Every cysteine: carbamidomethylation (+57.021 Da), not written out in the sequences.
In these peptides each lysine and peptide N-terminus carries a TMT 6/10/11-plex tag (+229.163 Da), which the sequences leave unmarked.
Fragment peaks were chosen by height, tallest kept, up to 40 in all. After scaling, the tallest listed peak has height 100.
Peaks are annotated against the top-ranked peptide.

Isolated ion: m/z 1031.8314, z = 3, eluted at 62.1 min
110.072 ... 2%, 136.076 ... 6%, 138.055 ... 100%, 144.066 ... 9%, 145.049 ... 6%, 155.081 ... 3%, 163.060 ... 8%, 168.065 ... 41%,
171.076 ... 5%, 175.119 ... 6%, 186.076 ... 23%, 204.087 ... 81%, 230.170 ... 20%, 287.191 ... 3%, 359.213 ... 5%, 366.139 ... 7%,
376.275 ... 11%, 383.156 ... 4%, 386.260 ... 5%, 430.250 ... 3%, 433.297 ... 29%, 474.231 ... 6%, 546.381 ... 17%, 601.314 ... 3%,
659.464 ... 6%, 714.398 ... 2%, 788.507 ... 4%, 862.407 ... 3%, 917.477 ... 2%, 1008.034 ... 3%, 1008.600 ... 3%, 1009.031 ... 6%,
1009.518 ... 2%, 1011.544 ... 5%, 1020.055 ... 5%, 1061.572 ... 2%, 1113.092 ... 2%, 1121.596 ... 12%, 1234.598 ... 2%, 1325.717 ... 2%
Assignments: immonium Y 136.076; HexNAc fragment 138.055; HexNAc fragment 144.066; HexNAc-2H2O 168.065; HexNAc-H2O 186.076; HexNAc 204.087; tag ion 230.170; b1 359.213; HexHexNAc 366.139; y1 376.275; b2 430.250; y2 433.297; y3 546.381; b4 601.314; y4 659.464; b5 714.398; y5 788.507; y7 1008.600; Y0^2+ 1020.055; Y1^2+ 1121.596; y10 1325.717
Match: EAGN[Glycan:HexNAc2Hex4]ITTDGYEILGK (probable)
Molecular formula: C124[13C]8H215N21[15N]2O60
Mass error: +1.1 ppm
Source protein: Collagen alpha-1(XII) chain (COL12A1, Q99715)
Species: Homo sapiens
Measured neutral mass: 3092.472 Da

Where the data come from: Sample species: Homo sapiens. Lenticule stroma pooled, SDT lysis, FASP trypsin digestion, TMT labelling (6 channels), high-pH reversed-phase fractionation; nano-LC C18, Q Exactive positive mode, data-dependent top-10 HCD. The protease used was trypsin. The mass spectrometer used was Q Exactive, with HCD as the fragmentation method.